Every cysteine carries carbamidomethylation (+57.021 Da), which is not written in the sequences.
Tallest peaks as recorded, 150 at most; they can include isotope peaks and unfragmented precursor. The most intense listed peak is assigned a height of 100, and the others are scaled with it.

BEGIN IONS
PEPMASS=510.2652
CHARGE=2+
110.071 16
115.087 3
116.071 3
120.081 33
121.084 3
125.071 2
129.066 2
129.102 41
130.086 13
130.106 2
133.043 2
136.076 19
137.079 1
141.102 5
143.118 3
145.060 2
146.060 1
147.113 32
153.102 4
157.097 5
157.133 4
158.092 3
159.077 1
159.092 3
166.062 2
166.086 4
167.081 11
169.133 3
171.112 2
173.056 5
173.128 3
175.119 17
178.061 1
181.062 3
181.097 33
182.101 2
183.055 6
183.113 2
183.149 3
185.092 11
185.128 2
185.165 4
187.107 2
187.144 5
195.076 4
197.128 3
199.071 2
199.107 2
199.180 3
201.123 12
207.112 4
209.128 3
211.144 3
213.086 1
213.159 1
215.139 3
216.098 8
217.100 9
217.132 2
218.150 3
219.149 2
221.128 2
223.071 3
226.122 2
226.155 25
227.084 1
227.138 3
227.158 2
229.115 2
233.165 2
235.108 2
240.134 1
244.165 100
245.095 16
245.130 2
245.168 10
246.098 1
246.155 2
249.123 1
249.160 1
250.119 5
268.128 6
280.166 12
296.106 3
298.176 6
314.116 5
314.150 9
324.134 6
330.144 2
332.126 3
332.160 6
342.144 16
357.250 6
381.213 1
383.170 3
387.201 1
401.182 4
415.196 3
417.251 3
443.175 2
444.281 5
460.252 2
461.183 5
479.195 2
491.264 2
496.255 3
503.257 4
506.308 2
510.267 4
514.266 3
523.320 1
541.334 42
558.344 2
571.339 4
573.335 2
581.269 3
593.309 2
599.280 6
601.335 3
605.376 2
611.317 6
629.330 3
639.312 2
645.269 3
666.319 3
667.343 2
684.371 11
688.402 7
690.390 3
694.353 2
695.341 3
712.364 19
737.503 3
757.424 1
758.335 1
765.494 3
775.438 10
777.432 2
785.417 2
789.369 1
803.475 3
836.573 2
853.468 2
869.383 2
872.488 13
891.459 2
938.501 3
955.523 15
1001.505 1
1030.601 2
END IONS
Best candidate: M[Oxidation]PSFPSLPK (prob. 0.99)
Precursor mass error: +0.1 ppm | Explained intensity: 56% | Neutral mass: 1018.516 Da
Peak labels: [(147.113, "y(1)"), (244.165, "y(2)"), (357.250, "y(3)"), (444.281, "y(4)"), (541.334, "y(5)"), (688.402, "y(6)"), (775.438, "y(7)"), (872.488, "y(8)"), (245.095, "b(2)"), (332.126, "b(3)"), (479.195, "b(4)"), (129.102, "y(1)-H2O"), (130.086, "y(1)-NH3"), (226.155, "y(2)-H2O"), (227.138, "y(2)-NH3"), (523.320, "y(5)-H2O"), (757.424, "y(7)-H2O"), (181.097, "b(2)-CH4SO"), (227.084, "b(2)-H2O"), (268.128, "b(3)-CH4SO"), (314.116, "b(3)-H2O"), (415.196, "b(4)-CH4SO"), (461.183, "b(4)-H2O"), (599.280, "b(6)-CH4SO"), (645.269, "b(6)-H2O"), (712.364, "b(7)-CH4SO"), (217.100, "a(2)"), (510.267, "precursor²⁺"), (280.166, "internal-PSL-H2O"), (298.176, "internal-PSL"), (314.150, "internal-PSF-H2O"), (332.160, "internal-PSF"), (629.330, "internal-PSFPSL"), (120.081, "imm. F"), (121.084, "imm. F 13C"), (130.106, "y(1)-H2O 13C"), (182.101, "b(2)-CH4SO 13C"), (227.158, "y(2)-H2O 13C"), (245.168, "y(2) 13C"), (246.098, "b(2) 13C")]

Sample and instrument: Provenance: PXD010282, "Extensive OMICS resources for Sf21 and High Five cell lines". The study covers Spodoptera frugiperda and Trichoplusia ni. Sample details: strain: Sf21; material: cells; extract: tryptic peptides, high pH reversed-phase prefractionated; method: MaxQuant Andromeda peak list, HCD FTMS. The sample was digested using trypsin. These are deconvoluted peaks, so an ion of higher charge, the precursor included, can appear at its 1+ m/z.